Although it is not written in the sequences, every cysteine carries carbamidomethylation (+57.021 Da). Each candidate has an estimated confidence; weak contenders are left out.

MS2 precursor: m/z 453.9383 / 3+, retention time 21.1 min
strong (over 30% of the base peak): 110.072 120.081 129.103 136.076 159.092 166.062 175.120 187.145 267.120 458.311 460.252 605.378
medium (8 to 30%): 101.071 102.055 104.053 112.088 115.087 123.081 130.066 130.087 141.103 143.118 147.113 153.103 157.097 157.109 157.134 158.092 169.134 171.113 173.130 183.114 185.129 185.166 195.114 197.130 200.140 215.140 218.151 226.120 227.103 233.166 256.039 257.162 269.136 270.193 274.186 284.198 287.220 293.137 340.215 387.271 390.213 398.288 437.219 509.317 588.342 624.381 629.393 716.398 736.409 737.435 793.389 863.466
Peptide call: RLKPEMFALVR
How sure: confident
Modified residues: none | Chemical formula: C62H106N18O14S | Calculated monoisotopic mass: 1358.7857 Da | Mass error: +5.4 ppm | Matched intensity: 35% | Protein's organism: Nitrospira moscoviensis | Neutral mass: 1358.793 Da | Order taken from the database: R1-L2, P4-E5
Matched peaks: 102.055 E immonium | 104.053 M immonium | 112.088 R-NH3 immonium | 120.081 F immonium | 157.109 y1-H2O | 158.092 y1-NH3 | 175.120 y1 | 257.162 y2-NH3 | 270.193 b2 | 274.186 y2 | 284.198 internal ALV | 387.271 y3 | 398.288 b3 | 458.311 y4 | 588.342 y5-NH3 | 605.378 y5 | 624.381 b5 | 736.409 y6

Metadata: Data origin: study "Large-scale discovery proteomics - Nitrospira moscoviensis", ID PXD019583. The biological source of the sample is Nitrospira moscoviensis. Recorded for this sample: strain: M-1; genome: NZ_CP011801.1; material: cells; medium: NOB mineral salts medium with nitrite; setting: membrane bioreactor, steady state; extract: membrane protein fraction (DDM solubilised). Cleavage enzyme: trypsin. These spectra were measured on Q Exactive.